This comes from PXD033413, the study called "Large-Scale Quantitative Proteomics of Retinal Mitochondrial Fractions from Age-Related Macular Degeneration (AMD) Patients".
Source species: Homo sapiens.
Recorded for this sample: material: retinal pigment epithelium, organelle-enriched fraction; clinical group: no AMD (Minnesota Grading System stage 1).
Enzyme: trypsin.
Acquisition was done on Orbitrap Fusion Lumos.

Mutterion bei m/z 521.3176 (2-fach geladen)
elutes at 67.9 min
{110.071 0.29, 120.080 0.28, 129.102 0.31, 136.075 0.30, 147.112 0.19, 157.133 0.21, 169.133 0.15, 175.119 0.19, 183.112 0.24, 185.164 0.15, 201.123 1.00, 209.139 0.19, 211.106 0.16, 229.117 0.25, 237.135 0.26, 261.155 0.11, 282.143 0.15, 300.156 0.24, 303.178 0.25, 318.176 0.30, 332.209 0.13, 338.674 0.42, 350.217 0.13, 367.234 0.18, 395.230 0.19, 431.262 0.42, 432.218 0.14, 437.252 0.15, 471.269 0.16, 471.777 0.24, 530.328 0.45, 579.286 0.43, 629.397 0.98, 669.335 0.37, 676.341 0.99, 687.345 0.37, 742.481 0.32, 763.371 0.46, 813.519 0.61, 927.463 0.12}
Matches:
- EVAIVVLGNK (confidence 99%)
Modifications: none
Chemical formula: C47H84N12O14
Mass error: -2.3 ppm
Intensity explained: 46%
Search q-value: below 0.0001
Source protein: NF-kappa-B inhibitor-interacting Ras-like protein 1 (NKIRAS1, Q9NYS0)
Residues: 112-121
Organism: Homo sapiens
Precursor neutral mass: 1040.621 Da
Order not fixed by the main ion series: E1-V2
Ions assigned: 129.102: y1-H2O; 147.112: y1; 201.123: a2; 211.106: b2-H2O; 229.117: b2; 261.155: y2; 282.143: b3-H2O; 300.156: b3; 318.176: y3; 395.230: b4-H2O; 431.262: y4; 530.328: y5; 629.397: y6; 742.481: y7; 813.519: y8